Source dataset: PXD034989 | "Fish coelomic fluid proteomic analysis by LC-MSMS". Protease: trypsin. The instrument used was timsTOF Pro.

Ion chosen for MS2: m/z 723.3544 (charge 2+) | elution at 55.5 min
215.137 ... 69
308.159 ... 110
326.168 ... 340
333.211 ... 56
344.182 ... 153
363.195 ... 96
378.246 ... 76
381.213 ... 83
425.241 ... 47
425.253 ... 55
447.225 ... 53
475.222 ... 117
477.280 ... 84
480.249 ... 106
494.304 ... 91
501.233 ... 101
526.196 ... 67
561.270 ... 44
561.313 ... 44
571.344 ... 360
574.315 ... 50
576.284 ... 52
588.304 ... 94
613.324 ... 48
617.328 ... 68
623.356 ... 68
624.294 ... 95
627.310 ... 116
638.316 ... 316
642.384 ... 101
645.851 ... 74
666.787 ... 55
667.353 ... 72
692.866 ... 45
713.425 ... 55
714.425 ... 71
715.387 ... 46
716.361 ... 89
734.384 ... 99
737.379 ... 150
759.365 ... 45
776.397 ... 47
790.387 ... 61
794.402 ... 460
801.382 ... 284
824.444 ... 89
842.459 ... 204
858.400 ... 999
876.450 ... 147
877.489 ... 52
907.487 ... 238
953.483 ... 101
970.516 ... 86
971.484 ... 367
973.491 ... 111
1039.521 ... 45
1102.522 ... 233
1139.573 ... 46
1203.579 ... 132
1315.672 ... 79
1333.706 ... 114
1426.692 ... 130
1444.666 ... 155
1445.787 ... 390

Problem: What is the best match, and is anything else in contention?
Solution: ELTMLGYGTM[+15.9949]VSK
Match confidence: confident, 99%

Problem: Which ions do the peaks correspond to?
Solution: 215.137 (a2+), 326.168 (b3-H2O+), 333.211 (y3+), 344.182 (b3+), 447.225 (a4+), 475.222 (b4+), 480.249 (y4+), 574.315 (y6-CH4SO+), 588.304 (b5+), 627.310 (b6-H2O+), 638.316 (y6+), 737.379 (y7-CH4SO+), 790.387 (b7-H2O+), 794.402 (y8-CH4SO+), 801.382 (y7+), 858.400 (y8+), 907.487 (y9-CH4SO+), 953.483 (y9-H2O+), 971.484 (y9+), 1102.522 (y10+), 1139.573 (y11-CH4SO+), 1203.579 (y11+)

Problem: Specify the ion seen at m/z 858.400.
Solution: The peak at m/z 858.400 is assigned to y8+, which represents the last 8 residues (GYGTMVSK), charge 1+.